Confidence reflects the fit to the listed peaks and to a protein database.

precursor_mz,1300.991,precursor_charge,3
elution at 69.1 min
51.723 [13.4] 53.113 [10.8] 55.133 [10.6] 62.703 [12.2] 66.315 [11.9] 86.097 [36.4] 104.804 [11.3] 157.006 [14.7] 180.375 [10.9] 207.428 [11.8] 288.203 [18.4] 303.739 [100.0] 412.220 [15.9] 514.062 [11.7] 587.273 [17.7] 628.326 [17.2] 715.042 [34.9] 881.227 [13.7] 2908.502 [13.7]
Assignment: SDLEAALVTSQDENQLETLVANYQNADVIKPQDLR 60%; alternatively another sequence or form 40%
Observed mass: 3899.951 Da
Assigned peaks: 86.097 (L/I immonium), 288.203 (y2), 587.273 (b6)

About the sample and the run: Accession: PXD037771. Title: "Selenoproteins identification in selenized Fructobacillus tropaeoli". Material from Fructobacillus tropaeoli was analysed. Sample details: strain: CRL 2034; material: cell-free extract; medium: MRSf; time: 24 h growth; extract: size-exclusion chromatography selenium peak fraction, trypsin digest. Peptides were generated by digestion with trypsin. The instrument in this experiment was Q Exactive HF; ions were fragmented by HCD.